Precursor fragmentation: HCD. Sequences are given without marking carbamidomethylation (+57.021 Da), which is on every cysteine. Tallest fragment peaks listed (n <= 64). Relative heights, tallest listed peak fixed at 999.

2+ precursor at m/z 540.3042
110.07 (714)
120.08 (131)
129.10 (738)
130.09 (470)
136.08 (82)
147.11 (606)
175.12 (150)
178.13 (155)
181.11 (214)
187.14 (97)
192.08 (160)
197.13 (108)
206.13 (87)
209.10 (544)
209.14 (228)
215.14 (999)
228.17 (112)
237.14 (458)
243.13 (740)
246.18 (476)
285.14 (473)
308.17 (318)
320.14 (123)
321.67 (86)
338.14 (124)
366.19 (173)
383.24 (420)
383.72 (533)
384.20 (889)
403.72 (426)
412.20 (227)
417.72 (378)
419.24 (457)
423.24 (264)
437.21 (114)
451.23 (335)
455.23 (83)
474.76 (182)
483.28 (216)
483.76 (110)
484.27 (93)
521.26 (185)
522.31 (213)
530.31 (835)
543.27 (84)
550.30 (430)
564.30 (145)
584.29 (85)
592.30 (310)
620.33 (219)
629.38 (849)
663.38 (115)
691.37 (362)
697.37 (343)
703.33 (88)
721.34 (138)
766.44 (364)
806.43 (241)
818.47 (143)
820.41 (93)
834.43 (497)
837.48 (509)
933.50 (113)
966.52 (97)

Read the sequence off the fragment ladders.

The precursor is at m/z 540.3042, its charge is 2+, and its neutral mass is 1078.594 Da.

y ions, from the C-terminus, starting at water plus a proton (19.018):
y1 147.11: +128.09 = K
y2 246.18: +99.07 = V
y3 383.24: +137.06 = H
y4 530.31: +147.07 = F
y5 629.38: +99.07 = V
y6 766.44: +137.06 = H
y7 837.48: +71.04 = A
y8 966.52: +129.04 = E
Final y -> MH+: 113.08 = L/I

b ladder (N-terminus first), start = proton (1.007):
b2 243.13: +242.12 = a mass that would fit E + L/I, or K + N
b4 451.23: +208.10 = a mass that would fit A + H
b5 550.30: +99.07 = V
b6 697.37: +147.07 = F
b7 834.43: +137.06 = H
b8 933.50: +99.07 = V
The last b ion falls 128.09 short of MH+ minus water, which corresponds to K

Result: LEAHVFHVK, 1078.592 Da (calculated). Caveat: nothing in these steps tells L from I.

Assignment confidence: 99%
What each peak is: {"imm. H": 110.07, "imm. F": 120.08, "y1-H2O": 129.10, "y1-NH3": 130.09, "y1": 147.11, "internal-AH-CO": 181.11, "internal-AH": 209.10, "internal-HV-CO": 209.14, "a2": 215.14, "y2-H2O": 228.17, "internal-HV": 237.14, "b2": 243.13, "y2": 246.18, "internal-FH": 285.14, "internal-AHV": 308.17, "y3": 383.24, "y6(2+)": 383.72, "internal-HVF": 384.20, "b7(2+)": 417.72, "y7(2+)": 419.24, "a4": 423.24, "internal-EAHV": 437.21, "b4": 451.23, "y8-H2O(2+)": 474.76, "internal-VFHV": 483.28, "y8(2+)": 483.76, "internal-HVFH": 521.26, "a5": 522.31, "y4": 530.31, "b5": 550.30, "y5": 629.38, "b6": 697.37, "y6": 766.44, "a7": 806.43, "b7": 834.43, "y7": 837.48, "b8": 933.50, "y8": 966.52}